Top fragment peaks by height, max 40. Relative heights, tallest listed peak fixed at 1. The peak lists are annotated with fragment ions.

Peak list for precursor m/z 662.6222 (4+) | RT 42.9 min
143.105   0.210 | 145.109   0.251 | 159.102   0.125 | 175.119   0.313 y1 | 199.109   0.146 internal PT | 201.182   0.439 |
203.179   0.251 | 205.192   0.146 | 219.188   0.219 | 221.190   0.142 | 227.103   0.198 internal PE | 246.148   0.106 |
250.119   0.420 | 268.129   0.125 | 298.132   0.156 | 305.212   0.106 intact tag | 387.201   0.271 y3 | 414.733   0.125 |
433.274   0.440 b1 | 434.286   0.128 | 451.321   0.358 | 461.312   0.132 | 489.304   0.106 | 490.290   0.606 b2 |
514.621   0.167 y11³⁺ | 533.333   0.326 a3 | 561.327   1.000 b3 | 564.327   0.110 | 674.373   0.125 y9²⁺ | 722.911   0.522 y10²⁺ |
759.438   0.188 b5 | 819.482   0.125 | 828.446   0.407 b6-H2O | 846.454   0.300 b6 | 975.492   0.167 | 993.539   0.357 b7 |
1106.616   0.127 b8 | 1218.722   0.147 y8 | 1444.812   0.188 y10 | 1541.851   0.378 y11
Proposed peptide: [iTRAQ8plex]-QGAPTSFLPPEASQLK[iTRAQ8plex]PDR
ID confidence: 0.99
Modified residues: an iTRAQ 8-plex tag on the N-terminus and an iTRAQ 8-plex tag on K16
Elemental formula: C104[13C]14H191N31[15N]2O35
Calculated mass: 2646.4591 Da
Error: +0.2 ppm
Intensity explained: 62%
Organism: Homo sapiens
Observed mass: 2646.460 Da
Order taken from the database: P4-T5, A12-K16, P17-D18

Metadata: Sample species: Homo sapiens. Conditions of this sample: strain: Calu-3; material: cells. Peptides were generated by digestion with trypsin. The experiment used TripleTOF 5600 as its mass spectrometer.